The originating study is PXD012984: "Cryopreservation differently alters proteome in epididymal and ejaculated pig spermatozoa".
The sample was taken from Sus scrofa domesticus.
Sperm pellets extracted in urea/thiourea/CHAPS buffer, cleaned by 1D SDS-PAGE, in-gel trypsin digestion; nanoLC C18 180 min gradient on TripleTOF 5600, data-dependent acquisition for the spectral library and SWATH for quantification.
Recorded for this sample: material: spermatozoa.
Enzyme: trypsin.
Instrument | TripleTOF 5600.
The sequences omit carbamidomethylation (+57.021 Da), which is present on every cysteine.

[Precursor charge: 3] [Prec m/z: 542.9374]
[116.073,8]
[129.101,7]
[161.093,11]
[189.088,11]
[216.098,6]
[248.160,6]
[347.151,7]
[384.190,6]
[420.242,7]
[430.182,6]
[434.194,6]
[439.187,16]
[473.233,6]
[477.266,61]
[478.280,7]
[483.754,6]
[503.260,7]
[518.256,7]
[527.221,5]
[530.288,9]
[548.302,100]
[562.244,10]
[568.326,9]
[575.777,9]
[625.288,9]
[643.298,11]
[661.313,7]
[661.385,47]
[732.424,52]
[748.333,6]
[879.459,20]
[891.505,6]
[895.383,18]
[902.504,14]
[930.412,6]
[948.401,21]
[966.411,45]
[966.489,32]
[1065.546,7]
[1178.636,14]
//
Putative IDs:
  STGTSQVSM(+15.99)ALAGATTK, probability 99%
Modifications: oxidation on M9
Precursor error: -1.6 ppm
Share of listed intensity explained: 79%
Backbone bonds with an ion: 12 of 16
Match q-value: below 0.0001
Neutral mass: 1625.790 Da
Stretches of unproven order: S1-T2, G3-T4, A14-T15, T16-K17
Annotated peaks: 548.30 y6; 477.27 y5; 732.42 y8; 661.39 y7; 966.41 b10; 966.49 y10; 948.40 b10-H2O; 879.46 y9; 895.38 b9; 189.09 b2; 161.09 a2; 643.30 b7-H2O; 562.24 b6; 530.29 y6-H2O; 420.24 y4; 661.31 b7; 129.10 y1-H2O; 1065.55 y11; 347.15 b4; 748.33 b8; 434.19 b5; 483.75 y10²⁺; 248.16 y2; 216.10 internal SQ